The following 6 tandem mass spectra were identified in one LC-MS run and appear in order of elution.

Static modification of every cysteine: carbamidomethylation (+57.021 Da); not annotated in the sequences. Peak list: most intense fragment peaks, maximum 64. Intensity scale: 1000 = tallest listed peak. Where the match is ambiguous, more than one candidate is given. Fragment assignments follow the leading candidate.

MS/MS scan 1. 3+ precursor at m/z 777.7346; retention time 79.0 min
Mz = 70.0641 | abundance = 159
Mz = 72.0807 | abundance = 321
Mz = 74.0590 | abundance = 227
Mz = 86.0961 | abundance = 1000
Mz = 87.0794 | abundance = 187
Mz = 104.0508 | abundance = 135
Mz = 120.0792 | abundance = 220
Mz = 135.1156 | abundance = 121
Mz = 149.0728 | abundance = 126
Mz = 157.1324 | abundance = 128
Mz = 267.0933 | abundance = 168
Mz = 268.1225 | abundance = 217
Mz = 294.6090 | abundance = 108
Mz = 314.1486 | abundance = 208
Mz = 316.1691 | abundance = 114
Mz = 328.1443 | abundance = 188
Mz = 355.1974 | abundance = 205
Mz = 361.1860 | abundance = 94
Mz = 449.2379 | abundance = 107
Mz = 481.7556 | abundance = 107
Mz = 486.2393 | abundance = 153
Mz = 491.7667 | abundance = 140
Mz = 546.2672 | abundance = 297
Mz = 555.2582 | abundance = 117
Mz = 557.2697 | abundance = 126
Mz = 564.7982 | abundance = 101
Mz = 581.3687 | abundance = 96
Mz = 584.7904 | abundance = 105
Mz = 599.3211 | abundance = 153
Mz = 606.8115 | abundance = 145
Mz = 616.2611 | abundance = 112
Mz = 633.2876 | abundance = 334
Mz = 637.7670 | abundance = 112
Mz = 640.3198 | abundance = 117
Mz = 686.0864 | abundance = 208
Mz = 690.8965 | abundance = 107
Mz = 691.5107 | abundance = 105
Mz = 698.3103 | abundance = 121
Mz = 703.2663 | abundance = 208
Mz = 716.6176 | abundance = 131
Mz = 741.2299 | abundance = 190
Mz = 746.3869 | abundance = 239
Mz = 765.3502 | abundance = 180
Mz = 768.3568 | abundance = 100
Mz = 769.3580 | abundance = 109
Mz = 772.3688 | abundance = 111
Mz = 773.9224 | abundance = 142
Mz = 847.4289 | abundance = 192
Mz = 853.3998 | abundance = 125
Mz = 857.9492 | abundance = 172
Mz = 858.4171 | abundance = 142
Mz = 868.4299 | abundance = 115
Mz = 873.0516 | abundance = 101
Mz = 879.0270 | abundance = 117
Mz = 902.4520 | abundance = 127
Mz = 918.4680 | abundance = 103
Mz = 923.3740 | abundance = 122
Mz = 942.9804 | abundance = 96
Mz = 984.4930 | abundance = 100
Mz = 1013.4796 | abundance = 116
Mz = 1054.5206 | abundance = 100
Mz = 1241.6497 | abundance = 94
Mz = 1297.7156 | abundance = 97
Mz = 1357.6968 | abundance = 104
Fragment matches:
361.1860 y(3) +GER
546.2672 y(5) +AN
633.2876 y(6) +S
746.3869 y(7) +I
847.4289 y(8) +T
918.4680 y(9) +A
857.9492 y(16)^2
316.1691 b(3) +ALM
616.2611 y(6)-NH3
564.7982 y(11)-NH3^2
942.9804 y(18)-H2O^2
599.3211 b(6)-H2O
157.1324 a(2)
70.0641 imm. P
72.0807 imm. V
86.0961 imm. L/I
104.0508 imm. M
Proposed sequence: ALMISTPEEITQVATISANGER, 0.90
Elemental formula: C98H167N27O36S
Bonds covered: 8 of 21
From protein: Chaperonin CPN60-like 2 (L484_005105, W9SI39)
Precursor neutral mass: 2330.182 Da

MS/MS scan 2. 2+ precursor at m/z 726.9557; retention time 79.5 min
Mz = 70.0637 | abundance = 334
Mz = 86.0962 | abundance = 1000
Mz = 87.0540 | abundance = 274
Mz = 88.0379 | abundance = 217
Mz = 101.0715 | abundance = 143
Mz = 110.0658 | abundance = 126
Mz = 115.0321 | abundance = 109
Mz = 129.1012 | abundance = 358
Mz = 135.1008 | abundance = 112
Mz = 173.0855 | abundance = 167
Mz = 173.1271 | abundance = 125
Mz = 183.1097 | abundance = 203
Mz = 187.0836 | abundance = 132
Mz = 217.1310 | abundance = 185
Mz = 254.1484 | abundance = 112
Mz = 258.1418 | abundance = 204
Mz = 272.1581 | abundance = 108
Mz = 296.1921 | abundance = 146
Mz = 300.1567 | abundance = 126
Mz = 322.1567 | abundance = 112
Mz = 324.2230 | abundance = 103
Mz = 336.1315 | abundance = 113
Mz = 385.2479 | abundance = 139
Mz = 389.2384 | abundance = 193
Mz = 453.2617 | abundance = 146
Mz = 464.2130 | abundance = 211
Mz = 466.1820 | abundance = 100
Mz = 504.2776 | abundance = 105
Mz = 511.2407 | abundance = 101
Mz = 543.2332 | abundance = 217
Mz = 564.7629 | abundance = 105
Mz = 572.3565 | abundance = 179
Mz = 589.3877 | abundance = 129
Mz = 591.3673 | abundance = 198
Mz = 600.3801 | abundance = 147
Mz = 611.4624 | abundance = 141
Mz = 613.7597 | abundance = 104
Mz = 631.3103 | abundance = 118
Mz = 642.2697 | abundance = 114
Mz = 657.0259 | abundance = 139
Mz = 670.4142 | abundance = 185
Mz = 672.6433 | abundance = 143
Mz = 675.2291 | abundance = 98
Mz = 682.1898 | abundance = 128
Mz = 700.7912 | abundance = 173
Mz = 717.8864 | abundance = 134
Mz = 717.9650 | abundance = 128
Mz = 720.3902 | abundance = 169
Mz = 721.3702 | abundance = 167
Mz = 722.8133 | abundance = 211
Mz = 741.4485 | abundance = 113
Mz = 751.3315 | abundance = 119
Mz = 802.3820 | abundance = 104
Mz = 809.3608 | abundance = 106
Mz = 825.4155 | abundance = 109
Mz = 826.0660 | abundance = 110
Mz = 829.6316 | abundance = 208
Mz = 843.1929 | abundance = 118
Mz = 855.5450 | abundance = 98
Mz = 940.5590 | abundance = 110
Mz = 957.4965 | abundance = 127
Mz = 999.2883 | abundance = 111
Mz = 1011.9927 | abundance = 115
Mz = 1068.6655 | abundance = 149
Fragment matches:
389.2384 y(3) +LEK
940.5590 y(8)
1068.6655 y(9) +K
591.3673 y(10)^2 +I
670.4142 y(12)^2 +SA
272.1581 b(3) +ISA
385.2479 b(4) +I
741.4485 b(7) +KDI
589.3877 b(11)^2
129.1012 y(1)-H2O
258.1418 y(2)-H2O
183.1097 b(2)-H2O
254.1484 b(3)-H2O
173.1271 a(2)
70.0637 imm. P
86.0962 imm. L/I
88.0379 imm. D
Proposed sequence: ISAIKDIIPLLEK, 0.99
Elemental formula: C68H121N15O19
Bonds covered: 7 of 12
From protein: RuBisCO large subunit-binding protein subunit alpha (L484_007494, W9SAI5)
Precursor neutral mass: 1451.897 Da

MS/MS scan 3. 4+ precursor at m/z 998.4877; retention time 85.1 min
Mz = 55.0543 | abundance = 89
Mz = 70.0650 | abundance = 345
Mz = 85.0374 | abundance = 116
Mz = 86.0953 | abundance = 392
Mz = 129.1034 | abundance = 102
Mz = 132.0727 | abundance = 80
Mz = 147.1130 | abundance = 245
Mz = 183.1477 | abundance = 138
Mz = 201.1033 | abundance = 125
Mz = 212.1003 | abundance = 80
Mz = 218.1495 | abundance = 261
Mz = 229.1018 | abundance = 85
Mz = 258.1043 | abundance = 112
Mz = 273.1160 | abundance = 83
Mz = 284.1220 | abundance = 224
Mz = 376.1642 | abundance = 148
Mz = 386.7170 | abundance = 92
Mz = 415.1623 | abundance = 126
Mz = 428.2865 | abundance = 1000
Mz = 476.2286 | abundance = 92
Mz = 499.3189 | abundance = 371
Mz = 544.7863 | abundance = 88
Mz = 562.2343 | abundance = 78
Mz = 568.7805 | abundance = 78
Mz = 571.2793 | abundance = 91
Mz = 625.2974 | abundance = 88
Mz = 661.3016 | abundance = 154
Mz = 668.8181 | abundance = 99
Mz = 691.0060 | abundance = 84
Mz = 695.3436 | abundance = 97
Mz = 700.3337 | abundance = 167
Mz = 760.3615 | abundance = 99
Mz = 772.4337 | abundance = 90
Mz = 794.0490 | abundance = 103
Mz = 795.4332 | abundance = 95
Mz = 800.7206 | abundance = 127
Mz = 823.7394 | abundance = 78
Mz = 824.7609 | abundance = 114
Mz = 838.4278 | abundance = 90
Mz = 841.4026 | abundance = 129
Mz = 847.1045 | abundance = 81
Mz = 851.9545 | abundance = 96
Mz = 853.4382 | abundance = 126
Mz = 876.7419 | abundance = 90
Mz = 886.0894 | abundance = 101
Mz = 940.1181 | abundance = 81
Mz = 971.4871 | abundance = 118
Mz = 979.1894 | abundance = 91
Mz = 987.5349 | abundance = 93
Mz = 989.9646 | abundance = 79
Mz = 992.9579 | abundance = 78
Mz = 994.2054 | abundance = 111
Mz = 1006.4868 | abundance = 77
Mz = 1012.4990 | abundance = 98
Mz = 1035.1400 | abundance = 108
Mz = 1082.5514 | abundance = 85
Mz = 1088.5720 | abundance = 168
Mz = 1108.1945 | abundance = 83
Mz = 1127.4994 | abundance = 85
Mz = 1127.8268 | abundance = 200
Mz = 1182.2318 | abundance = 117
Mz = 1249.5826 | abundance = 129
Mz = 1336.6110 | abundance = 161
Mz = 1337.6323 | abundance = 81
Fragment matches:
147.1130 y(1) +K
218.1495 y(2) +A
428.2865 y(4) +PL
499.3189 y(5) +A
772.4337 y(7) +CL
386.7170 y(7)^2
987.5349 y(9) +TN
1088.5720 y(10) +T
544.7863 y(10)^2
284.1220 b(3) +DAP
415.1623 b(4) +M
562.2343 b(5) +F
661.3016 b(6) +V
760.3615 b(7) +V
1012.4990 b(10)-H2O
273.1160 int(SNA)
376.1642 int(PMF)
70.0650 imm. P
86.0953 imm. L/I
Proposed sequence: DAPMFVVGVNEHEYKPELDIVSNASCTTNCLAPLAK selected as M+1, 0.85; or anything else, 0.15
Elemental formula: C173H273N45O57S3
Bonds covered: 12 of 35
Precursor neutral mass: 3989.922 Da (M+1 peak)

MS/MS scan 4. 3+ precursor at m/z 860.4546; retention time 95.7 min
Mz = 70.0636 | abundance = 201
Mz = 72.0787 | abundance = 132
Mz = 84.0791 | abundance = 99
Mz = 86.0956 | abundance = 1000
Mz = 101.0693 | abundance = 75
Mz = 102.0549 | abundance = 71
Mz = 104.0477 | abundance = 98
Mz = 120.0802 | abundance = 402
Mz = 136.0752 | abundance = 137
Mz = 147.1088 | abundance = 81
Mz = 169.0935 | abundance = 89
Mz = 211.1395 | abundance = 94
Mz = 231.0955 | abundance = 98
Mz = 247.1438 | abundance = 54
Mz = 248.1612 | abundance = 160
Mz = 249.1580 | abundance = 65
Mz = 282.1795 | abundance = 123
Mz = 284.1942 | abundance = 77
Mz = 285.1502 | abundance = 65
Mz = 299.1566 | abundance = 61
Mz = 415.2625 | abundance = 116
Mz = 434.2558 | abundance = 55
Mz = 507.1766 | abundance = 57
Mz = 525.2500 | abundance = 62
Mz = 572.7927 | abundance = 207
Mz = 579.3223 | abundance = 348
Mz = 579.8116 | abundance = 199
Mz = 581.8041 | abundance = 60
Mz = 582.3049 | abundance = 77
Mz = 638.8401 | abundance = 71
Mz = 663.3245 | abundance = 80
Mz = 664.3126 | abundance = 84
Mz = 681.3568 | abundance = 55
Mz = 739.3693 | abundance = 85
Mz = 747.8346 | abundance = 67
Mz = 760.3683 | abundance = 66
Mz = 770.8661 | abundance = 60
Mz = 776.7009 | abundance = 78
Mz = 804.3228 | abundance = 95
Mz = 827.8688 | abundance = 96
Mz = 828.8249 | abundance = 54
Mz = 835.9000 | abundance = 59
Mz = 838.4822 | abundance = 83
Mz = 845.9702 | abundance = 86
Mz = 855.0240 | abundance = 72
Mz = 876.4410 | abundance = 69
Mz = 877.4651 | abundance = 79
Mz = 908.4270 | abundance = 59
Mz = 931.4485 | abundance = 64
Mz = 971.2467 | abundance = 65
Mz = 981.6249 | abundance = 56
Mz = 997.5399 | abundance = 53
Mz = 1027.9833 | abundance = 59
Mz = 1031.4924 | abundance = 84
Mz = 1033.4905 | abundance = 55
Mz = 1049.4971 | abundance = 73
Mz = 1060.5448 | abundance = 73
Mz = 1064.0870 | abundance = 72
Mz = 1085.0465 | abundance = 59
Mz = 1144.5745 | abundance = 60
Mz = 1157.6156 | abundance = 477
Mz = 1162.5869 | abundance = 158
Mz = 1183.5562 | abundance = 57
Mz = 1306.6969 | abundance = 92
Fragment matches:
248.1612 y(2) +TK
434.2558 y(4) +SV
663.3245 y(6) +ND
876.4410 y(8) +NV
1060.5448 y(10) +AI
1157.6156 y(11) +P
579.3223 y(11)^2
664.3126 b(5)
1049.4971 b(9)
1162.5869 b(10) +L
760.3683 b(6)-NH3
931.4485 b(8)-NH3
1031.4924 b(9)-H2O
1144.5745 b(10)-H2O
249.1580 a(2)
282.1795 int(PAI)
70.0636 imm. P
72.0787 imm. V
84.0791 imm. K-NH3
86.0956 imm. L/I
101.0693 imm. Q
120.0802 imm. F
136.0752 imm. Y
Proposed sequence: LYQMQINGTLLFPAINVNDSVTK, 0.90
Elemental formula: C116H187N29O35S
Bonds covered: 9 of 22
From protein: Adenosylhomocysteinase (L484_026840, W9R5W4)
Precursor neutral mass: 2578.342 Da

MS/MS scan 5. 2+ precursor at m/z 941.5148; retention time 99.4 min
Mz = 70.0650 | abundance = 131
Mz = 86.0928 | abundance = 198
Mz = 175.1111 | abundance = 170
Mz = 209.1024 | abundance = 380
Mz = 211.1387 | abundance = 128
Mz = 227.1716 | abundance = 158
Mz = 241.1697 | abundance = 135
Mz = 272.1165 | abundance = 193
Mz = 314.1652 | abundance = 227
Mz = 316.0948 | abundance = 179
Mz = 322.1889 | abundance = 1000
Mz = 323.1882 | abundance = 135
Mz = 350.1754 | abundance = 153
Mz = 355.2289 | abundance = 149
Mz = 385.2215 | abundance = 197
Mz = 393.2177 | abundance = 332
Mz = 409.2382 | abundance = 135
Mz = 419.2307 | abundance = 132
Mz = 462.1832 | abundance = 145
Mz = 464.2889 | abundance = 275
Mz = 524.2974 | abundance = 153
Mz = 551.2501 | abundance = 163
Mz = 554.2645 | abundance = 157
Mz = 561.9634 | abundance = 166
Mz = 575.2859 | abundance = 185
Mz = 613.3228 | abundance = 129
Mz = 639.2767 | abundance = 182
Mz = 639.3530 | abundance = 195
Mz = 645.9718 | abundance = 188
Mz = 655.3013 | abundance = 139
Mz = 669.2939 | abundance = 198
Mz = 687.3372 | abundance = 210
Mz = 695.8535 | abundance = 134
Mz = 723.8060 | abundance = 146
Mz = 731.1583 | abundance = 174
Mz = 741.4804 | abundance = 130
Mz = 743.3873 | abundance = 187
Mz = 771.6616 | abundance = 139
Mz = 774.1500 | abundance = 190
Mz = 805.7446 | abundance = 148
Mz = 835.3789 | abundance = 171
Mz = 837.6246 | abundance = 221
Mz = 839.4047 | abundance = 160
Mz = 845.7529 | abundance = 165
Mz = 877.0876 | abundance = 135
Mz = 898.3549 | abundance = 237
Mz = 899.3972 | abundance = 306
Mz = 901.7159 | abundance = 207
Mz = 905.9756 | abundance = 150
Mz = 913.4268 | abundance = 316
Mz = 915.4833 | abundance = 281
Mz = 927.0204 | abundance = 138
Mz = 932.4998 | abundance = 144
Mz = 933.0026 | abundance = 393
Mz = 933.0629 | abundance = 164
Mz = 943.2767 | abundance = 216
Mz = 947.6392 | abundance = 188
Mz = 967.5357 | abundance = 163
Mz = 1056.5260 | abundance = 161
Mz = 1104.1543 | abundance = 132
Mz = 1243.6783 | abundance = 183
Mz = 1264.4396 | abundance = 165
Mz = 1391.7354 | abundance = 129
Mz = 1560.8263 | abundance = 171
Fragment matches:
575.2859 y(5)
915.4833 y(8) +LQV
1243.6783 y(11) +NTL
1560.8263 y(14) +AVF
209.1024 b(2) +AH
322.1889 b(3) +I
393.2177 b(4) +A
639.3530 b(6) +VF
967.5357 b(9) +NTL
613.3228 y(11)-H2O^2
932.4998 precursor-H2O^2
933.0026 precursor-NH3^2
Proposed sequence: AHIAVFNTLLQVLDDGR, 0.90
Elemental formula: C84H136N24O25
Bonds covered: 6 of 16
From protein: Chaperone protein (L484_004713, W9RSC3)
Precursor neutral mass: 1881.015 Da

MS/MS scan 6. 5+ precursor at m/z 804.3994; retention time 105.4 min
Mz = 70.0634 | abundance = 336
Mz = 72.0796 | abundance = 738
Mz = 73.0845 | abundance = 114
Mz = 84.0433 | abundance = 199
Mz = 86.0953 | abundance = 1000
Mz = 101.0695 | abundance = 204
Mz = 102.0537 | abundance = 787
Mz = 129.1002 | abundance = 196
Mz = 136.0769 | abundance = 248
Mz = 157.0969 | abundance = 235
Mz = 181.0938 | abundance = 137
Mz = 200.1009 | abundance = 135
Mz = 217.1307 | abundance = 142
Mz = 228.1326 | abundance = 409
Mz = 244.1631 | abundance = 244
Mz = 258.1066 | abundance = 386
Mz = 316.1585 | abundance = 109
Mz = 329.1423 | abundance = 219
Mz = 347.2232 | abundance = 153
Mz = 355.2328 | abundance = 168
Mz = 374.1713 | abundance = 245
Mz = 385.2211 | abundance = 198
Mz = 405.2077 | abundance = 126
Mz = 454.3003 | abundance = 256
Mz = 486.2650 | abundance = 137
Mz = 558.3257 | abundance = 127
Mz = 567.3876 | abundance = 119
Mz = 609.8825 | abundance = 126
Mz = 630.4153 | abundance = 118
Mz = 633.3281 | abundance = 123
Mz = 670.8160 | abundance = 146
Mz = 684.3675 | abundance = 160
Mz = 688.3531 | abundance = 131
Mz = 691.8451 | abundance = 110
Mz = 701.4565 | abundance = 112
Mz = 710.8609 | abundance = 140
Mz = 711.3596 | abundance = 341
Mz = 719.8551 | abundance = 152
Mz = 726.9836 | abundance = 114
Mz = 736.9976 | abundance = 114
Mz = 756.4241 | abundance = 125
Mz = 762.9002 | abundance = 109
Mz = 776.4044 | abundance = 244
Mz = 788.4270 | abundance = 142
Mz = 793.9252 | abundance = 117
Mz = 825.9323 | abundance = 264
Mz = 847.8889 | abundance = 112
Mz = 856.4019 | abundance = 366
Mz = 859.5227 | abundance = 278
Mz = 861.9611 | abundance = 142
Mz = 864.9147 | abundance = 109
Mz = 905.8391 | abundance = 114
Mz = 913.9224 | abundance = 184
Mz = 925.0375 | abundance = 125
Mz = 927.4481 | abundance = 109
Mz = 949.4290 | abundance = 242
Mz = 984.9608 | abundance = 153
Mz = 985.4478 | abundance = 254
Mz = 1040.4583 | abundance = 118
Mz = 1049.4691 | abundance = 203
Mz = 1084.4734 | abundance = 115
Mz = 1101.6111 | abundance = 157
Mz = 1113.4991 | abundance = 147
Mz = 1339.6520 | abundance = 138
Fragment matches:
385.2211 y(3) +THK
486.2650 y(4) +T
688.3531 y(6) +TT
856.4019 y(14)^2
913.9224 y(15)^2 +D
949.4290 y(16)^2 +A
984.9608 y(17)^2 +A
1049.4691 y(18)^2 +E
1113.4991 y(19)^2 +Q
157.0969 b(2) +VG
228.1326 b(3) +A
454.3003 b(5) +LL
567.3876 b(6) +L
719.8551 b(14)^2
776.4044 b(15)^2 +L
825.9323 b(16)^2 +V
847.8889 y(14)-NH3^2
1040.4583 y(18)-H2O^2
710.8609 b(14)-H2O^2
129.1002 a(2)
200.1009 int(AQ)
258.1066 int(QE)
329.1423 int(AQE)
355.2328 int(GALL)
374.1713 int(PFE)
70.0634 imm. P
72.0796 imm. V
84.0433 imm. E-H2O
86.0953 imm. L/I
101.0695 imm. Q
102.0537 imm. E
136.0769 imm. Y
73.0845 imm. V isotope
Proposed sequence: VGALLLCDMAHISGLVAAQEAADPFEYCDIVTTTTHK, 0.90
Elemental formula: C175H277N45O57S3
Bonds covered: 16 of 36
From protein: Serine hydroxymethyltransferase (L484_026837, W9RUJ2)
Precursor neutral mass: 4016.961 Da

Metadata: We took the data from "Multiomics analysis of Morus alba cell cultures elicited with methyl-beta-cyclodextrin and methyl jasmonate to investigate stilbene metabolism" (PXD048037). The sample under study is from Morus alba. Experimental condition: material: suspension culture cells; extract: total protein, phenol extraction, tryptic digest; time: 24 h. Protein cleavage by trypsin. Acquisition details: instrument 6550 iFunnel Q-TOF LC/MS, fragmentation CID.